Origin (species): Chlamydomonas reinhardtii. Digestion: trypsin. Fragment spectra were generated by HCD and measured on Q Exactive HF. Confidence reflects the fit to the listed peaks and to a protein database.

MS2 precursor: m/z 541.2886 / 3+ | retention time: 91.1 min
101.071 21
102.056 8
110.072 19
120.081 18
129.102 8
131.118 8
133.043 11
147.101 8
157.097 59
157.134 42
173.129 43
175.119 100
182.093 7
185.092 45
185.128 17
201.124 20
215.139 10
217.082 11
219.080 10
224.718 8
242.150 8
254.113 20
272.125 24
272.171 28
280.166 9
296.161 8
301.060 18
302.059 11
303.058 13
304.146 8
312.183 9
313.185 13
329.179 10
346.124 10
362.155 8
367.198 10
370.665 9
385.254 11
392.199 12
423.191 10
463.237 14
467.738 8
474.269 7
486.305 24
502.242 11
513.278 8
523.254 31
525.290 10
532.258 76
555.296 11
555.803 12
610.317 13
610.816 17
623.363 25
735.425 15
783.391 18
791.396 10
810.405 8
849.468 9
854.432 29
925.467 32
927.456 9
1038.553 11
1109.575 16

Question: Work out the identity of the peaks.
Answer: 175.119 (y1+), 272.171 (y2+), 385.254 (y3+), 486.305 (y4+), 623.363 (y5+), 312.183 (y5++), 783.391 (y6+), 392.199 (y6++), 854.432 (y7+), 925.467 (y8+), 463.237 (y8++), 1038.553 (y9+), 1109.575 (y10+), 555.296 (y10++), 185.092 (b2+), 272.125 (b3+), 610.317 (y11-H2O++), 610.816 (y11-NH3++), 254.113 (b3-H2O+), 367.198 (b4-H2O+), 157.097 (a2+), 157.134 (AL-CO internal), 173.129 (SL-CO internal), 185.128 (AL internal), 201.124 (SL internal), 215.139 (TL internal), 242.150 (LQ internal), 313.185 (LQA internal), 329.179 (SLQ internal), 101.071 (imm Q), 110.072 (imm H), 133.043 (imm C(cam)), 555.803 (y10++ isotope)

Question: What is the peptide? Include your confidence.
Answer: SPSLQALAAC[Carbamidomethyl]HTLPR - confident, 99%

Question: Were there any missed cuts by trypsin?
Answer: Count: 0.

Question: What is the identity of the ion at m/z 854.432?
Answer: That peak, m/z 854.432, is y7+: the last 7 residues (ACHTLPR), charge 1+.

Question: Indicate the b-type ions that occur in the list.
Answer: b2 and b3.